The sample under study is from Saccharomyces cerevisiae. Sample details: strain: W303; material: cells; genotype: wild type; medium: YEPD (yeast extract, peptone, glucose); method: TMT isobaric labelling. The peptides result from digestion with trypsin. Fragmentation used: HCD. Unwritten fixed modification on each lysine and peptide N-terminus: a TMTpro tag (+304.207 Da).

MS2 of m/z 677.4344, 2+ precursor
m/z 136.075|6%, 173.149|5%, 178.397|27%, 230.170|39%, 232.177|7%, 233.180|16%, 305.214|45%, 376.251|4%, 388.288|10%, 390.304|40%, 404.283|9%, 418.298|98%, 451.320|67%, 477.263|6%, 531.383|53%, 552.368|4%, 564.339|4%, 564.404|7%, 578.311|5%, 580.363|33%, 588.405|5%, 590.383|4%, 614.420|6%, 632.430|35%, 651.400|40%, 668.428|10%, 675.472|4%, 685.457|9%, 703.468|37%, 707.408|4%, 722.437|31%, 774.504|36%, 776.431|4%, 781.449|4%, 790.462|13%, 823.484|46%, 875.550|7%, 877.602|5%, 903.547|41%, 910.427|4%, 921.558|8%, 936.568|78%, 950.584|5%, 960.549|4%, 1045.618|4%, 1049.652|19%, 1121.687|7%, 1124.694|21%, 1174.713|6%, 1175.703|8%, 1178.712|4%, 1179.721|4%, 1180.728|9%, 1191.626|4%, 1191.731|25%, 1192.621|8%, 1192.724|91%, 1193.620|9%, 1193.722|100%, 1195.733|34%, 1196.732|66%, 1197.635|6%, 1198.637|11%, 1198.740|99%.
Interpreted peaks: 451.320 y1 +K; 580.363 y2 +E; 651.400 y3 +A; 722.437 y4 +A; 823.484 y5 +T; 936.568 y6 +L; 418.298 b1 +I; 531.383 b2 +L; 632.430 b3 +T; 703.468 b4 +A; 774.504 b5 +A; 903.547 b6 +E; 614.420 b3-H2O; 685.457 b4-H2O; 390.304 a1; 675.472 a4; 875.550 a6; 668.428 p-H2O++; 305.214 intact tag
Possible identities: {"ILTAAEK": 0.99}
Modifications: only the fixed ones; Elemental formula: C49[13C]14H110N10[15N]4O17; Error: +1.3 ppm; Matched intensity: 49%; Protein: Heat shock protein homolog SSE1 (SSE1, P32589); Protein positions: 267-273; Taxon: Saccharomyces cerevisiae; Neutral mass: 1352.854 Da